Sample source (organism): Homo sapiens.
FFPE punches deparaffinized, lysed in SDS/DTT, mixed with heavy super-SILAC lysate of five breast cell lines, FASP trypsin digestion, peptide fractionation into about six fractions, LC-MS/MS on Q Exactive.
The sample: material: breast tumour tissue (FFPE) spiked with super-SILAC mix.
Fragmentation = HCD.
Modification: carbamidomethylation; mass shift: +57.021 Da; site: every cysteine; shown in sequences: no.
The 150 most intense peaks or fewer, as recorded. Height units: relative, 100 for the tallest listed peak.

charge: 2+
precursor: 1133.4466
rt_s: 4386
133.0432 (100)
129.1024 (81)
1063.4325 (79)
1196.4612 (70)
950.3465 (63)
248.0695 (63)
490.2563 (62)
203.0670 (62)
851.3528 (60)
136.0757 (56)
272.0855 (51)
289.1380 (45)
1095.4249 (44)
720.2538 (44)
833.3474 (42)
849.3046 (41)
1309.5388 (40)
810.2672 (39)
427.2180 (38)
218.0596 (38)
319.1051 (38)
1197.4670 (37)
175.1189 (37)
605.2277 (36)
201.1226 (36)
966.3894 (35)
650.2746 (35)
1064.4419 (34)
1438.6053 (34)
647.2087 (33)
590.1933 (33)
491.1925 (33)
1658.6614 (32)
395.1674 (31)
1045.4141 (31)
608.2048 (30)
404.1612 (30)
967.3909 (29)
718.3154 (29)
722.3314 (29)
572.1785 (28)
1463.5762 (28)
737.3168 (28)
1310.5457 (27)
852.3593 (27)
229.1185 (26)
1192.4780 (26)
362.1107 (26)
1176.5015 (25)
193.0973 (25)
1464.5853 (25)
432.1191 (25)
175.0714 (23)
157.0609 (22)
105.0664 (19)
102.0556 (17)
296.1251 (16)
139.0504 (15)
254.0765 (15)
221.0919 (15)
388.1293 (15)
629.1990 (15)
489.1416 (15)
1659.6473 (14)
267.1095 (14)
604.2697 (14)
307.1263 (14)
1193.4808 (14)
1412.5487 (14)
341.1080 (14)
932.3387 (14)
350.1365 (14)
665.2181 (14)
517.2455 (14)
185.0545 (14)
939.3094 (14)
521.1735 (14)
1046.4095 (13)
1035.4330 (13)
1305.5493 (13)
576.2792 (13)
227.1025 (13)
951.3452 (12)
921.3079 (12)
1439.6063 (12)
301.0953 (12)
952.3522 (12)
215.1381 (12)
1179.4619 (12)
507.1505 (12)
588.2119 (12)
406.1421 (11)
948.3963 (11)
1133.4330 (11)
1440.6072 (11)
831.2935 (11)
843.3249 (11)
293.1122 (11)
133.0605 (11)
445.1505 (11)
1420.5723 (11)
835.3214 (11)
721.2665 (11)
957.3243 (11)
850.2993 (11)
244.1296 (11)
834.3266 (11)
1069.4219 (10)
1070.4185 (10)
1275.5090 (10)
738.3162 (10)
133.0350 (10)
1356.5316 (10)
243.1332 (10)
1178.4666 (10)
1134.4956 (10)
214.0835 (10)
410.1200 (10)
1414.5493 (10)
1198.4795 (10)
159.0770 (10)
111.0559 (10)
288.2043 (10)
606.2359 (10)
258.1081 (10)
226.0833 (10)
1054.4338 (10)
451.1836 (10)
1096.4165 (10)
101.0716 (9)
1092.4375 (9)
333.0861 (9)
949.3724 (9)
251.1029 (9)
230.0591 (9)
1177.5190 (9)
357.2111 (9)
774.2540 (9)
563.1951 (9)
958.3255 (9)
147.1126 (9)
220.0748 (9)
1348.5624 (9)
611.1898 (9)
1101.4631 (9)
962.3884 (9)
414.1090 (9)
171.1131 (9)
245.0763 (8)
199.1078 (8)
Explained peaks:
mz,ion
490.2563,y4
650.2746,y5
737.3168,y6
851.3528,y7
966.3894,y8
1095.4249,y9
1196.4612,y10
1309.5388,y11
1438.6053,y12
1658.6614,y14
203.0670,b2
507.1505,b5
608.2048,b6
665.2181,b7
957.3243,b9
229.1185,y2-H2O
833.3474,y7-H2O
834.3266,y7-NH3
949.3724,y8-NH3
1178.4666,y10-H2O
1179.4619,y10-NH3
1420.5723,y12-H2O
185.0545,b2-H2O
272.0855,b3-H2O
432.1191,b4-H2O
489.1416,b5-H2O
590.1933,b6-H2O
647.2087,b7-H2O
810.2672,b8-H2O
939.3094,b9-H2O
175.0714,a2
1133.4330,p^2
301.0953,internal CGT-H2O
319.1051,internal CGT
350.1365,internal GYE
357.2111,internal KDI
362.1107,internal NSC
404.1612,internal CKD
406.1421,internal SCGT
451.1836,internal TGYE
491.1925,internal SCKD
517.2455,internal CKDI
102.0556,imm(E)
133.0432,imm(C(cam))
136.0757,imm(Y)
738.3162,y6 13C
852.3593,y7 13C
958.3255,b9 13C
967.3909,y8 13C
1197.4670,y10 13C
1198.4795,y10 13C2
1310.5457,y11 13C
1439.6063,y12 13C
1440.6072,y12 13C2
Suggested sequence: DSSCGTGYELTEDNSCKDID
Confidence: 99%
Alternative assignments: none
Formula: C88H136N24O42S2 | Intensity explained: 46% | Bonds covered: 13 of 19 | From protein: Fibulin-1 (FBLN1, P23142) | Taxon: Homo sapiens | Precursor neutral mass: 2264.879 Da | Stretches of unproven order: D1-S2, S3-G5, K17-D20